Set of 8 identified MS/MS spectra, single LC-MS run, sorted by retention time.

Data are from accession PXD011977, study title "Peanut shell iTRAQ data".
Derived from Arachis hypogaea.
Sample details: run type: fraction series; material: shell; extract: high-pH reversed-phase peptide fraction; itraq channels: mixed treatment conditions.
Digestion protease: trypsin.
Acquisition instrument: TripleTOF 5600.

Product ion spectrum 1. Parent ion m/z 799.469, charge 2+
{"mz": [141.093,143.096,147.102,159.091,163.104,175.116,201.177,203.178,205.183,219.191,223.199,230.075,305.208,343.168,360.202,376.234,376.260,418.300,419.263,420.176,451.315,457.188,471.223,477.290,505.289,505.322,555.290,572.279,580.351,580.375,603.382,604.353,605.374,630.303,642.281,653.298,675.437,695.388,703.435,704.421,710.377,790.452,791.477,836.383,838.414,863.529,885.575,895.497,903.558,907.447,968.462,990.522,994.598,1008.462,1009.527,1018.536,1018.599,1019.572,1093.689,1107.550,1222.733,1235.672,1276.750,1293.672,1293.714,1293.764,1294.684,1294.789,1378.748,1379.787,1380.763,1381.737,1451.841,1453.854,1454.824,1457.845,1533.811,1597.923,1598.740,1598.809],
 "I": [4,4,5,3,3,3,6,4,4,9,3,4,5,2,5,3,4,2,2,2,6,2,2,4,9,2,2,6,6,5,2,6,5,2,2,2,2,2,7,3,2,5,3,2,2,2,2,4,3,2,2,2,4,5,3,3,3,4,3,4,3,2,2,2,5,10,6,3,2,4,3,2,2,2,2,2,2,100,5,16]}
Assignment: (+304.21)-AEVVSLDEK(+304.21)
Estimated probability: 90%
Other contenders: none
Peak identities:
m/z 1597.923: p+
m/z 505.289: b2+
m/z 703.435: b4+
m/z 451.315: y1+
m/z 580.351: y2+
m/z 604.353: b3+
m/z 305.208: whole tag
m/z 790.452: b5+
m/z 895.497: y5+
m/z 477.290: a2+
m/z 903.558: b6+
m/z 695.388: y3+

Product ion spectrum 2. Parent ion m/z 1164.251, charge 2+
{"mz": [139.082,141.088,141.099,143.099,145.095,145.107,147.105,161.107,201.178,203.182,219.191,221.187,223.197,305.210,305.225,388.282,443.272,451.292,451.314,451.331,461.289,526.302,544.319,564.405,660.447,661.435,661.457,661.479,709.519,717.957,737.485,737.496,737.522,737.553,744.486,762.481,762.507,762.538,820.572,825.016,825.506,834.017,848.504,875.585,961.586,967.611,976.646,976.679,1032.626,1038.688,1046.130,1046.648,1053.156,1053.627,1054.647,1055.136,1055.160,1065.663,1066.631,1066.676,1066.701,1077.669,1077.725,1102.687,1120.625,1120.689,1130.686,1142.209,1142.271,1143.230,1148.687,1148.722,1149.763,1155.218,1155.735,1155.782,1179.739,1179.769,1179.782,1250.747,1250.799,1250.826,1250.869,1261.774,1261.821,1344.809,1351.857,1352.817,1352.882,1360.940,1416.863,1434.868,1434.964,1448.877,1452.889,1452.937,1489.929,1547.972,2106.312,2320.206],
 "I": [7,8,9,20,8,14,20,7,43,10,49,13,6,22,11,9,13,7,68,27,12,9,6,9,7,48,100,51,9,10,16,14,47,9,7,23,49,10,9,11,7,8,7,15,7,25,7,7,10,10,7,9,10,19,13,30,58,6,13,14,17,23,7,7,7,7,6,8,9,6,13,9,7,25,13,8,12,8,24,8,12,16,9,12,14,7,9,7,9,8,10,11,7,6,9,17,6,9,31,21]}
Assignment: (+304.21)-K(+304.21)TEVLATTITPLK(+304.21)
Estimated probability: 99%
Other contenders: none
Peak identities:
m/z 661.457: y3+
m/z 451.314: y1+
m/z 762.507: y4+
m/z 737.522: b1+
m/z 967.611: b3+
m/z 1155.218: p-H2O++
m/z 1077.669: y7+
m/z 875.585: y5+
m/z 1066.676: b4+
m/z 1261.821: y9+
m/z 1155.735: p-NH3++
m/z 1250.799: b6+
m/z 825.016: b10-H2O++
m/z 1434.868: b8-H2O+
m/z 717.957: b8-H2O++
m/z 1038.688: a4+
m/z 1351.857: b7+
m/z 564.405: y2+
m/z 709.519: a1+
m/z 1547.972: b9-H2O+
m/z 1452.889: b8+
m/z 1148.722: y8+
m/z 834.017: b10++
m/z 1179.769: b5+
m/z 976.646: y6+
m/z 744.486: y4-H2O+
m/z 825.506: b10-NH3++
m/z 1489.929: y11+

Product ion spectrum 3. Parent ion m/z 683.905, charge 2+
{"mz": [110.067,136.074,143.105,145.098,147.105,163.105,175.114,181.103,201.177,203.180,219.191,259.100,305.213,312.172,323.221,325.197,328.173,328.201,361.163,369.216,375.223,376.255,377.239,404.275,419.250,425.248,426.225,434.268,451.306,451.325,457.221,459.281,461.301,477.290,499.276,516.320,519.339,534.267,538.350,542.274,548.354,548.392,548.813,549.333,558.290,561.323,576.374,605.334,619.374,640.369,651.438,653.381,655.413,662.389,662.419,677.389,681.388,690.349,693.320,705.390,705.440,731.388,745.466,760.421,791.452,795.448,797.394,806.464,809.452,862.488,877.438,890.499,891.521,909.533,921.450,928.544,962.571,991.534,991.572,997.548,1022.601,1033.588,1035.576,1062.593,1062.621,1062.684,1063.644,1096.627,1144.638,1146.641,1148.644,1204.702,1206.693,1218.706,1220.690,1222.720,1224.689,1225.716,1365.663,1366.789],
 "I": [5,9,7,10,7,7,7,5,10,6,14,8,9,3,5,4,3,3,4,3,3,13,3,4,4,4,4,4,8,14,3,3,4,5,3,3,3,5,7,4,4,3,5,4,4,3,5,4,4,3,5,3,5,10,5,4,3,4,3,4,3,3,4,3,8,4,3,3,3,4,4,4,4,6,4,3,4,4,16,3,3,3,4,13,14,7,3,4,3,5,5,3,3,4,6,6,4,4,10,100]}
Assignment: (+304.21)-ATVEFGILGR
Estimated probability: 90%
Other contenders: none
Peak identities:
m/z 991.572: y9+
m/z 376.255: b1+
m/z 791.452: y7+
m/z 576.374: b3+
m/z 662.419: y6+
m/z 1022.601: b7+
m/z 328.201: y3-NH3+

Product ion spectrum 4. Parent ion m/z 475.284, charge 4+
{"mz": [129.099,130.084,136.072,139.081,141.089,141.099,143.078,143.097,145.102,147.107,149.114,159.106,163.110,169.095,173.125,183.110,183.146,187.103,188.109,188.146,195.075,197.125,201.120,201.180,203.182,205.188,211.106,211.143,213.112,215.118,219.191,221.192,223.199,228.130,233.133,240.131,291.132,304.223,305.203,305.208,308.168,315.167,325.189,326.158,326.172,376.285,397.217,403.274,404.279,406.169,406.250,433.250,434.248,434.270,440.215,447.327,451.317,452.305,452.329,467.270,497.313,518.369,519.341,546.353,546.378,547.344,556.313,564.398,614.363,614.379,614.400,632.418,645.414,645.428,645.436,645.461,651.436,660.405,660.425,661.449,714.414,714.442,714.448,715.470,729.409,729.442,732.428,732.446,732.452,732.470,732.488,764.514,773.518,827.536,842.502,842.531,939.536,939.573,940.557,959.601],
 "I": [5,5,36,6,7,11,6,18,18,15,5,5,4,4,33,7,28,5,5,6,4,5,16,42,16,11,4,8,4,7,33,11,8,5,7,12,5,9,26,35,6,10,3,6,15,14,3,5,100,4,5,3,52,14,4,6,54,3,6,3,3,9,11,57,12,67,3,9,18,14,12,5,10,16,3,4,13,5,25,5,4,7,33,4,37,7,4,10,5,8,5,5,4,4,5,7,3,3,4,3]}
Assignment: (+304.21)-VAAVSLNPIDYK(+304.21)
Estimated probability: 99%
Other contenders: none
Peak identities:
m/z 404.279: b1+
m/z 546.353: b3+
m/z 451.317: y1+
m/z 729.409: y3+
m/z 714.448: b5-H2O+
m/z 645.428: b4+
m/z 326.172: int PID
m/z 614.379: y2+
m/z 376.285: a1+
m/z 315.167: int SLN
m/z 518.369: a3+
m/z 447.327: a2+
m/z 732.452: b5+
m/z 842.502: y4+
m/z 440.215: int NPID
m/z 827.536: b6-H2O+
m/z 939.536: y5+

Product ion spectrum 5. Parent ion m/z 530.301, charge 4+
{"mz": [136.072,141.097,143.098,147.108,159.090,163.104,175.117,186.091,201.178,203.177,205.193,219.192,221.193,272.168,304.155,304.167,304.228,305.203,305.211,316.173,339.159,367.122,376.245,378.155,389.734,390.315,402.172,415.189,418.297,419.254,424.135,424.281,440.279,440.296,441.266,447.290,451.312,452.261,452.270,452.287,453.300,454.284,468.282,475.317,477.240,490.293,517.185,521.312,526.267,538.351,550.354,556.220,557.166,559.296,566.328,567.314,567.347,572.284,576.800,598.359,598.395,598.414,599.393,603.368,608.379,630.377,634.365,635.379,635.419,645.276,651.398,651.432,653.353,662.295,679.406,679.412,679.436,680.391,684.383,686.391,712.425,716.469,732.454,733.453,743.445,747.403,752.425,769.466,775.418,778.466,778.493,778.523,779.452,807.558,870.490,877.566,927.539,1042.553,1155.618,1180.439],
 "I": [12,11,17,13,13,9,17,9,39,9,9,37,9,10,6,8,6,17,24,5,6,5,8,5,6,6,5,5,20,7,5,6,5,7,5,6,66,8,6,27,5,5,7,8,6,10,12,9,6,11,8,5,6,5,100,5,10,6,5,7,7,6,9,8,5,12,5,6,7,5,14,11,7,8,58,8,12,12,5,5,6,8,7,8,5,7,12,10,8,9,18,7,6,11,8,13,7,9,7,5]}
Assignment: (+304.21)-FNLVVAQDGTGNFK(+304.21)
Estimated probability: 99%
Other contenders: none
Peak identities:
m/z 566.328: b2+
m/z 451.312: y1+
m/z 679.406: b3+
m/z 452.287: b1+
m/z 305.211: whole tag
m/z 752.425: y4-NH3+
m/z 778.466: b4+
m/z 1042.553: y7+
m/z 870.490: y5+
m/z 598.395: y2+
m/z 712.425: y3+
m/z 424.281: a1+
m/z 576.800: y8-H2O++

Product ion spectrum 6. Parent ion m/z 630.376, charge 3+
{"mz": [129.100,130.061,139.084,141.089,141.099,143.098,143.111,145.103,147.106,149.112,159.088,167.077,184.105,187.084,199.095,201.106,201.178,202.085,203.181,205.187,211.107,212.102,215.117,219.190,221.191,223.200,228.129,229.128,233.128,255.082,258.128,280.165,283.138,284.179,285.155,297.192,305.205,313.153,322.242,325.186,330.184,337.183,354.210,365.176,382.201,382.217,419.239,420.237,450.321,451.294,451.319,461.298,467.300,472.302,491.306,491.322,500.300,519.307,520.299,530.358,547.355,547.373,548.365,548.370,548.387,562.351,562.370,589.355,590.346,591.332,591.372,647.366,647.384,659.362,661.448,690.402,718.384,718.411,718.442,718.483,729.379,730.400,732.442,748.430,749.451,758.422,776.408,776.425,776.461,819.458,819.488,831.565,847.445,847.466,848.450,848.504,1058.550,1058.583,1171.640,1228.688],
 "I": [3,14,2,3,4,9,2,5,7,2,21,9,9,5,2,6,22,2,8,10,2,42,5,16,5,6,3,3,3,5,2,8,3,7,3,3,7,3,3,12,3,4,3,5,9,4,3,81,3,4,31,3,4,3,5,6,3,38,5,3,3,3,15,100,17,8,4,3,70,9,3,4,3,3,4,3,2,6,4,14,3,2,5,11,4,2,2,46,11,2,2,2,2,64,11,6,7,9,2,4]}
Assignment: (+304.21)-DVAWAPNLGLPK(+304.21)
Estimated probability: 99%
Other contenders: none
Peak identities:
m/z 548.370: y2+
m/z 420.237: b1+
m/z 590.346: b3+
m/z 847.466: b5+
m/z 776.425: b4+
m/z 212.102: int PN
m/z 519.307: b2+
m/z 451.319: y1+
m/z 718.483: y4+
m/z 325.186: int PNL
m/z 748.430: a4+
m/z 562.351: a3+
m/z 1058.550: b7+
m/z 491.306: a2+
m/z 661.448: y3+
m/z 285.155: int NLG
m/z 283.138: int APN
m/z 530.358: y2-H2O+
m/z 1171.640: b8+
m/z 758.422: b4-H2O+
m/z 831.565: y5+

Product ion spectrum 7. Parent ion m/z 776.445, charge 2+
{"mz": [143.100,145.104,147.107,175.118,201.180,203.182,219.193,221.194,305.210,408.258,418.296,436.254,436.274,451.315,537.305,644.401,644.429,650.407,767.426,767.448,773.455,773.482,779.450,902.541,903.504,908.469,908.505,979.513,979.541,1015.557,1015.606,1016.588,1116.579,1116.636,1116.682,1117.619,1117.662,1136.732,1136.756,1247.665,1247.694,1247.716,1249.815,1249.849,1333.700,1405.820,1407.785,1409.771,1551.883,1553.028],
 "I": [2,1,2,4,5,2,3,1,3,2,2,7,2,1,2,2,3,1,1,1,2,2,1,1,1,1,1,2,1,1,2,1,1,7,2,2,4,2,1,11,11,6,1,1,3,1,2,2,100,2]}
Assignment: (+304.21)-MTLEEALTLAR
Estimated probability: 90%
Other contenders: none
Peak identities:
m/z 1551.883: p+
m/z 1116.636: y10+
m/z 436.254: b1+
m/z 175.118: y1+
m/z 979.513: b6+
m/z 644.401: y6+
m/z 773.455: y7+
m/z 408.258: a1+
m/z 537.305: b2+
m/z 767.426: p-H2O++
m/z 908.469: b5+

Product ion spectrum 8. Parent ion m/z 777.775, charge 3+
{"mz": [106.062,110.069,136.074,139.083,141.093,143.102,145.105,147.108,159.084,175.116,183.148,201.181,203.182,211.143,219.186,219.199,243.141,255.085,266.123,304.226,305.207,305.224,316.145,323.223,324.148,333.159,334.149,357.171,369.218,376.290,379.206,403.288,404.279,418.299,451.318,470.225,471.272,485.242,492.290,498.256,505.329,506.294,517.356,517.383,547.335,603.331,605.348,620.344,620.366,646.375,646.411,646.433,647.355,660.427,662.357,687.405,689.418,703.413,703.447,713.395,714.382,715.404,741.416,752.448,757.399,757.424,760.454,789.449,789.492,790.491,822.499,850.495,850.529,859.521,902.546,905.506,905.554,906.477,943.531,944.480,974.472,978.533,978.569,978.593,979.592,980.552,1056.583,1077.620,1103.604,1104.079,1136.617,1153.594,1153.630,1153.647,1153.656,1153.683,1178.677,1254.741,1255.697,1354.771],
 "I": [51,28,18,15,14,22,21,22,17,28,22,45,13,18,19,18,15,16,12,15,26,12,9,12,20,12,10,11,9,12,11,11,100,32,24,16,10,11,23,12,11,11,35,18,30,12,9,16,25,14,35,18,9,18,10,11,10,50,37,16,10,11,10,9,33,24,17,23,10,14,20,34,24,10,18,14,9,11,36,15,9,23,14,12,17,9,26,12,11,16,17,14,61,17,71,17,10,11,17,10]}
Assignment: (+304.21)-VLEGFQVTPLWHQGFIR
Estimated probability: 99%
Other contenders: none
Peak identities:
m/z 404.279: b1+
m/z 1153.630: y9+
m/z 646.411: b3+
m/z 517.356: b2+
m/z 850.495: b5+
m/z 757.399: y6+
m/z 110.069: H immonium
m/z 175.116: y1+
m/z 1056.583: y8+
m/z 492.290: y4+
m/z 822.499: a5+
m/z 1136.617: y9-NH3+
m/z 620.344: y5+
m/z 978.569: b6+
m/z 603.331: y5-NH3+
m/z 1077.620: b7+
m/z 376.290: a1+
m/z 379.206: y6++
m/z 741.416: y12++
m/z 1178.677: b8+